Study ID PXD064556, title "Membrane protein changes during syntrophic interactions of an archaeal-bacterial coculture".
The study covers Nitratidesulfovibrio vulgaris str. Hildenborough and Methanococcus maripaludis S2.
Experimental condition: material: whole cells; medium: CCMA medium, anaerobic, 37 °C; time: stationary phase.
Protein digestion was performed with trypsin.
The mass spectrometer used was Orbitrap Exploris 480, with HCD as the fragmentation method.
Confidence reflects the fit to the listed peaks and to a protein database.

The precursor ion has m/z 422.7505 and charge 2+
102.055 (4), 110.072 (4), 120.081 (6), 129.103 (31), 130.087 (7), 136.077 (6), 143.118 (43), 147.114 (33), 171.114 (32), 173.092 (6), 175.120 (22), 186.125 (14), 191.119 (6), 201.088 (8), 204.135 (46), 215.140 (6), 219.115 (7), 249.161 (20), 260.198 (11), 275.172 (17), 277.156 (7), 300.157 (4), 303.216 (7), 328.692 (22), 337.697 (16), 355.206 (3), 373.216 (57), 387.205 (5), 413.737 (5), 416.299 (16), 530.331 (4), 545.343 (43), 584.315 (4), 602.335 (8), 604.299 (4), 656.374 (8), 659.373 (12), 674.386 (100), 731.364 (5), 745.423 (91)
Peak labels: {"y1 +R": 175.120, "y2 +K": 303.216, "y3 +I": 416.299, "y4 +E": 545.343, "y5 +E": 674.386, "y5^2": 337.697, "y6 +A": 745.423, "y6^2": 373.216, "b2 +VA": 171.114, "b3 +E": 300.157, "y5-H2O": 656.374, "y5-H2O^2": 328.692, "a2": 143.118, "internal AE-CO": 173.092, "internal AE": 201.088, "immonium E": 102.055}
Top candidate: VAEEIKR
Assignment confidence: 99%
Not ruled out: none in contention
Modifications: none; Chemical formula: C36H65N11O12; Calculated mass: 843.4814 Da; Precursor error: +5.9 ppm; Explained intensity: 64%; Bonds covered: 6 of 6; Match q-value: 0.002; Protein match: Carbon monoxide-induced hydrogenase CooH, putative (DVU_2291, Q729Q8); Position in protein: 104-110; Residues the ladder does not order: none